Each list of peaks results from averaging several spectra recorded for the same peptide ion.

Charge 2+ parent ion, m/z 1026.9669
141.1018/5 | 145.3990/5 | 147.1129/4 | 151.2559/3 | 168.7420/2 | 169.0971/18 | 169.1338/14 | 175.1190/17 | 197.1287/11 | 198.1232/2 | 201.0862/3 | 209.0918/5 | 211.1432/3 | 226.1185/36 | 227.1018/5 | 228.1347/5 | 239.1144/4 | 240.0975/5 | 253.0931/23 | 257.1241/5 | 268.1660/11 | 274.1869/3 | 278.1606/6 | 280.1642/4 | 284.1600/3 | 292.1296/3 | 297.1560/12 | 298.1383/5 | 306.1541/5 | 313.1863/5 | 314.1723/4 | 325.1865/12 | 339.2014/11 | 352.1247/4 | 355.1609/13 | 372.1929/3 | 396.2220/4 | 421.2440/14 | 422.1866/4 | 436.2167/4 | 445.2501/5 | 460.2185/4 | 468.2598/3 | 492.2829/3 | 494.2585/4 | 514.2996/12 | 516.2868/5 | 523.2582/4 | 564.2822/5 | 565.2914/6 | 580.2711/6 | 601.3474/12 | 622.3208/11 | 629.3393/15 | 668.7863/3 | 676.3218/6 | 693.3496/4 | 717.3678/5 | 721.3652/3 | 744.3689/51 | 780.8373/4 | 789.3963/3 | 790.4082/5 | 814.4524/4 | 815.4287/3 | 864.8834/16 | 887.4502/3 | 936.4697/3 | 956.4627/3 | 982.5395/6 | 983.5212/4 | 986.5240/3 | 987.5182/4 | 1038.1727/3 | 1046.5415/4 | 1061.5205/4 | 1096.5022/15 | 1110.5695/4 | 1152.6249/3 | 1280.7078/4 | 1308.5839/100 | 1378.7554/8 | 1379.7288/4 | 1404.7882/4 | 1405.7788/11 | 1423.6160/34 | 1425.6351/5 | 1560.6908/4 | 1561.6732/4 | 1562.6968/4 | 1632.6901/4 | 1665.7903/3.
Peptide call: Q(-17.03)VLPAHDPDC(+57.02)FLC(+57.02)AGN(+0.98)VR [90%]
Modified residues: cyclisation to pyroglutamate on Q1, carbamidomethylation on C10, carbamidomethylation on C13 and deamidation on N16
Elemental formula: C88H133N25O28S2
Calculated mass: 2051.9193 Da
Matched intensity: 18%
Order not shown by the fragments: Q1-P4, P8-D9, C10-N16
Fragment ions:
- 175.12: y1
- 274.19: y2
- 372.19: y3-NH3
- 421.24: b4
- 492.28: b5
- 601.35: a6
- 629.34: b6
- 744.37: b7
- 956.46: b9
- 1561.67: y13
- 1562.70: y13 iso1
- 1632.69: y14

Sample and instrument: Organism of origin: Escherichia coli. Fragmentation = HCD.